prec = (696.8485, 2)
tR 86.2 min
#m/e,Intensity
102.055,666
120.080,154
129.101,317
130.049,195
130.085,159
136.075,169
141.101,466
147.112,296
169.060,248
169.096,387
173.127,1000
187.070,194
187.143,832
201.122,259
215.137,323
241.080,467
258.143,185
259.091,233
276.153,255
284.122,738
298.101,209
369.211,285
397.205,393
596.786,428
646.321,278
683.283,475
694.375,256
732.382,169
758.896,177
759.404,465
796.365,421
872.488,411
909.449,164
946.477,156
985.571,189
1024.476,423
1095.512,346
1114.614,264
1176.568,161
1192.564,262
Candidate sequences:
* SIPADIIYEDEK [almost certain]
Modified residues: none; Formula: C62H97N13O23; Mass error: +0.3 ppm; Cleavages seen: 8 of 11; Source protein: Histidine triad nucleotide binding protein 2 (HINT2, A0A671UHA4); Species: Sparus aurata; Neutral mass: 1391.682 Da; Residues the ladder does not order: S1-I2, Y8-D10
Peak assignments:
102.055  immonium E
129.101  y1-H2O
130.085  y1-NH3
136.075  immonium Y
147.112  y1
173.127  a2
201.122  b2
258.143  y2-H2O
276.153  y2
284.122  internal PAD
369.211  b4
397.205  internal IPAD
596.786  y10++
683.283  y5
796.365  y6
909.449  y7
1024.476  y8
1095.512  y9
1192.564  y10

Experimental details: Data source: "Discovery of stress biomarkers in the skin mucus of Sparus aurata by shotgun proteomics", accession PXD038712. This sample is of Sparus aurata origin. Digestion protease: trypsin. Instrument: Q Exactive.